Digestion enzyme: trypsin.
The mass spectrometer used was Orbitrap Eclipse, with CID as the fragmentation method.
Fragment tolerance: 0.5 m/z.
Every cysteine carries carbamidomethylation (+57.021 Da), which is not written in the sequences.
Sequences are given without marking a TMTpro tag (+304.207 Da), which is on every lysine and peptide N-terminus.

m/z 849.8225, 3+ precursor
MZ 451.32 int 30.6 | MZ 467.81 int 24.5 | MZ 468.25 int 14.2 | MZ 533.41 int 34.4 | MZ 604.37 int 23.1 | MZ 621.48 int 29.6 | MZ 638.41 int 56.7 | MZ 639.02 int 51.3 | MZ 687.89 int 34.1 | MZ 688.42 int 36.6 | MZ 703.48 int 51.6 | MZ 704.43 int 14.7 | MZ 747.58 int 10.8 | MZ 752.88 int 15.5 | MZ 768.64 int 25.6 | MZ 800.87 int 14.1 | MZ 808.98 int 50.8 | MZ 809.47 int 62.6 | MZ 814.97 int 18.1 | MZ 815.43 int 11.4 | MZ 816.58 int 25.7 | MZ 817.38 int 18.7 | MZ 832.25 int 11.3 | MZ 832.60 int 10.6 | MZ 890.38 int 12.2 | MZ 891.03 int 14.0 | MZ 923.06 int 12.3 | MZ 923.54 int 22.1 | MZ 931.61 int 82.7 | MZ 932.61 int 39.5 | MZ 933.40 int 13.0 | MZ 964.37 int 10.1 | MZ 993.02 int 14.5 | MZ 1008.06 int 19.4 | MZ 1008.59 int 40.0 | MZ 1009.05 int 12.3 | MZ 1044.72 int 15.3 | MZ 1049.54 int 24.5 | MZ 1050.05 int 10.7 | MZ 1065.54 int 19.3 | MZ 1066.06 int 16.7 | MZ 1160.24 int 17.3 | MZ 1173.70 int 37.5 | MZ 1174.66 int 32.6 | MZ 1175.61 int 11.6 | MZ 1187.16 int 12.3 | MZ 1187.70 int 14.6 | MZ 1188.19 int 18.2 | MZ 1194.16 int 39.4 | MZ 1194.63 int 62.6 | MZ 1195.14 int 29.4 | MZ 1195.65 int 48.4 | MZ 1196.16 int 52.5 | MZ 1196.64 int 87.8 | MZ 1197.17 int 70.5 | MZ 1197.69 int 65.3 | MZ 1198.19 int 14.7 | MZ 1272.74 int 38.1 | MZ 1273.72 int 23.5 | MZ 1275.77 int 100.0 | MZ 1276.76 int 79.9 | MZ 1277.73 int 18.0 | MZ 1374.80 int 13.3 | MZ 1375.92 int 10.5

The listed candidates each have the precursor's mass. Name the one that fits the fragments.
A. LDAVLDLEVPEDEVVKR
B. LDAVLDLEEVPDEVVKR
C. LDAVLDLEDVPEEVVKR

A, peptide LDAVLDLEVPEDEVVKR. Ion types: b and y; matched: 20 for A, 17 for B and 17 for C.

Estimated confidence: secure
Marked peaks: y5(2+) at 467.81; b2 at 533.41; b3 at 604.37; y8(2+) at 638.41; y9(2+) at 687.89; b4 at 703.48; b4 isotope at 704.43; y10(2+) at 752.88; y11(2+) at 808.98; b5 at 816.58; y13(2+) at 923.06; b6 at 931.61; b6 isotope at 932.61; y15(2+) at 1008.06; b7 at 1044.72; y6 at 1049.54; y16(2+) at 1065.54; b8 at 1173.70; b8 isotope at 1174.66; b16(2+) at 1187.16; b9 at 1272.74; b9 isotope at 1273.72; y8 at 1275.77; y8 isotope at 1276.76; y9 at 1374.80; y9 isotope at 1375.92